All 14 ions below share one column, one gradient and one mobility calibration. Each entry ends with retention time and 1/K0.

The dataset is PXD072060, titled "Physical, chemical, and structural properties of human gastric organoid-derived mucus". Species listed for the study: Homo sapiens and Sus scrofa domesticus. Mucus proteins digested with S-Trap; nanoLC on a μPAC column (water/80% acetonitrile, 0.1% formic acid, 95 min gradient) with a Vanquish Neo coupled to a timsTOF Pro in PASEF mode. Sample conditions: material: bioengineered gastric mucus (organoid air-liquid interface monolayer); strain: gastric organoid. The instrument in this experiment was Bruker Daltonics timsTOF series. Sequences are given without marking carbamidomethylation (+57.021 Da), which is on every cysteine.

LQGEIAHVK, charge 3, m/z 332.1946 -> 1/K0 0.676, RT 12.2 min
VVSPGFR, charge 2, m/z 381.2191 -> 1/K0 0.719, RT 14.5 min
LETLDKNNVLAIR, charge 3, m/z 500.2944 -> 1/K0 0.766, RT 33.9 min
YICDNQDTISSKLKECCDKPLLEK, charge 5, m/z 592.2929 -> 1/K0 0.846, RT 35.4 min
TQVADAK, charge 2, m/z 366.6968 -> 1/K0 0.733, RT 1.8 min
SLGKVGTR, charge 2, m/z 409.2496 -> 1/K0 0.758, RT 4.4 min
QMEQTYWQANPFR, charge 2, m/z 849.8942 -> 1/K0 1.004, RT 41.1 min
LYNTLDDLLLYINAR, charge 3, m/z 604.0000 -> 1/K0 0.842, RT 73.0 min
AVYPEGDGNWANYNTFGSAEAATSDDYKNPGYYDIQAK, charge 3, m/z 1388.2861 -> 1/K0 1.124, RT 49.8 min
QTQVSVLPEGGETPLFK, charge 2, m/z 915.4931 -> 1/K0 1.063, RT 45.3 min
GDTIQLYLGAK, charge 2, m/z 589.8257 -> 1/K0 0.851, RT 34.8 min
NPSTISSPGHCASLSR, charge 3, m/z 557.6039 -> 1/K0 0.765, RT 18.0 min
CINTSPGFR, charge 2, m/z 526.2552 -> 1/K0 0.796, RT 17.4 min
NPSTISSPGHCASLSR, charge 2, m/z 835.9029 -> 1/K0 1.044, RT 17.9 min